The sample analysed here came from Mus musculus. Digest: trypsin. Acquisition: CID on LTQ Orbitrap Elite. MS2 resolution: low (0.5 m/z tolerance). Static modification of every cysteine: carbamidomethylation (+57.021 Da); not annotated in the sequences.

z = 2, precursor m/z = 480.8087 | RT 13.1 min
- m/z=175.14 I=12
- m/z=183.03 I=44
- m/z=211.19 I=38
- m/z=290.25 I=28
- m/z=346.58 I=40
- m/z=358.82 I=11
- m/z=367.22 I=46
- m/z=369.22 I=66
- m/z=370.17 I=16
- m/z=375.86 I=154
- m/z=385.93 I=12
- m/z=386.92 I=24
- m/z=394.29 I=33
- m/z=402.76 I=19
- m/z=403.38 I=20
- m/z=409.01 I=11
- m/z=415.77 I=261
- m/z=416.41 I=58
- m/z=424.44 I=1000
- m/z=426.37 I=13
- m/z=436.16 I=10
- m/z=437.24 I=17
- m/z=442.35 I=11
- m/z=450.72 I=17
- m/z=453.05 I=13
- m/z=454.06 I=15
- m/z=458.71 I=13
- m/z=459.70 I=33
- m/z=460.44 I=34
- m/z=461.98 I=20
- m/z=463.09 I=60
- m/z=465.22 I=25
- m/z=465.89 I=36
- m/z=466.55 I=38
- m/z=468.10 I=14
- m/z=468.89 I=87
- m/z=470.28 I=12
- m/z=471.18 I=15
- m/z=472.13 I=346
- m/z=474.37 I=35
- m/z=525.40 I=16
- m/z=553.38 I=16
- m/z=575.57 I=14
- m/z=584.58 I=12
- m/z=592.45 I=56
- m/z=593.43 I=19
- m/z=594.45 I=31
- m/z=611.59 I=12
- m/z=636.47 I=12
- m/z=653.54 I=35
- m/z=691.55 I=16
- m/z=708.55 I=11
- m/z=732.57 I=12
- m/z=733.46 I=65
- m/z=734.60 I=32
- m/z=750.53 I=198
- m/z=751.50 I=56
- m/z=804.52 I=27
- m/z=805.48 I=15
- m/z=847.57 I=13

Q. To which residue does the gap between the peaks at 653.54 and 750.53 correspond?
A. The observed gap, 96.99, agrees with the residue mass of proline (P), 97.05.

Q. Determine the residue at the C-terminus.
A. That is arginine (R).

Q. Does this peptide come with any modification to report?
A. The answer is no.

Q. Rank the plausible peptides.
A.
1. IPPKRPPR	confident

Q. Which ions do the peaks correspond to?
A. 424.44 (y7++); 472.13 (p-H2O++); 750.53 (y6); 375.86 (y6++); 369.22 (y3); 733.46 (y6-NH3); 592.45 (b5); 751.50 (y6 M+1); 211.19 (b2); 653.54 (y5); 734.60 (y6-NH3 M+1); 290.25 (b3-H2O); 593.43 (b5 M+1); 370.17 (y3 M+1)

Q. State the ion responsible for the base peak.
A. The ion at m/z 424.44 is y7++, corresponding to the last 7 residues (PPKRPPR), charge 2+.

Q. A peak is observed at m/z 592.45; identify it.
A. m/z 592.45 is b5: the first 5 residues (IPPKR), charge 1+.